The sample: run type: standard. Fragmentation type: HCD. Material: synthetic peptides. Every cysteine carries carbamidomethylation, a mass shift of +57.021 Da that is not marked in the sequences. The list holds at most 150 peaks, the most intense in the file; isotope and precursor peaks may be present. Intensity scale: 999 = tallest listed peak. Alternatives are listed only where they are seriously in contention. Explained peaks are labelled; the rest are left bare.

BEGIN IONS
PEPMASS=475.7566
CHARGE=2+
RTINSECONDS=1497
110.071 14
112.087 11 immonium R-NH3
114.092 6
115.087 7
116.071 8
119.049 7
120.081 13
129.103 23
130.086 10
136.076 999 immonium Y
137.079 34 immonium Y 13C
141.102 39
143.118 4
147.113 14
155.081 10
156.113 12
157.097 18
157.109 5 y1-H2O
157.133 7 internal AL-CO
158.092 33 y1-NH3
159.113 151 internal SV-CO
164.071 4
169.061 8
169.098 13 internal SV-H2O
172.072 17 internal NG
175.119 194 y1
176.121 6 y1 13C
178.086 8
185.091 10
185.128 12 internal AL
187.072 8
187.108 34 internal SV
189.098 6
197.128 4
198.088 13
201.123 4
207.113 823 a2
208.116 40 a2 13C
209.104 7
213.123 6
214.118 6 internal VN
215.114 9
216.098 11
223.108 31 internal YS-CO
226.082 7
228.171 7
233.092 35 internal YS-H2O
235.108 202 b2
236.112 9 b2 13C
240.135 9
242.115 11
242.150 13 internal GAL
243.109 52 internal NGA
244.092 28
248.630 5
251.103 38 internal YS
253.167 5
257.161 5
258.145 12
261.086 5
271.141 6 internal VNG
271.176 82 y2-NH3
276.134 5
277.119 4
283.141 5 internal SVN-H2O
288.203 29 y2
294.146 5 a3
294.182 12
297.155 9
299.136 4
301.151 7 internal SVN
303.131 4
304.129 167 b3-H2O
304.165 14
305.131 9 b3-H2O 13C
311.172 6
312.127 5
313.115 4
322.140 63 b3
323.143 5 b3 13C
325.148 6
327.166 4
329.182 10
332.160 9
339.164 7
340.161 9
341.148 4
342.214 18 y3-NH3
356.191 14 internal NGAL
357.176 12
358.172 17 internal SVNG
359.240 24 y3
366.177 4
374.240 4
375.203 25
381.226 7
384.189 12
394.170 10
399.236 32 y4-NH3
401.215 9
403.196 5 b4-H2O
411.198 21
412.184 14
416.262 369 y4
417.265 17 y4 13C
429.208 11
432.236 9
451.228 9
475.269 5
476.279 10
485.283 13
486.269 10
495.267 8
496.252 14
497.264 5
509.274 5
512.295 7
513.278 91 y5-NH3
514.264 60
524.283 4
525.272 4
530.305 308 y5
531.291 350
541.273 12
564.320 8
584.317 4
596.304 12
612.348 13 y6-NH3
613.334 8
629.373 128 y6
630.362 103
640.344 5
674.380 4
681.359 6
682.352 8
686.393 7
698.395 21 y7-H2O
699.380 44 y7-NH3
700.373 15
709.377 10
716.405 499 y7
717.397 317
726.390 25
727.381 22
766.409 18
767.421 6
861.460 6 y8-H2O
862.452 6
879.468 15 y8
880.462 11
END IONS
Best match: AYSVNGALR
Probability: 0.99
Calculated monoisotopic mass: 949.4981 Da
Explained intensity: 73%
Bonds covered: 8 of 8
Order taken from the database: none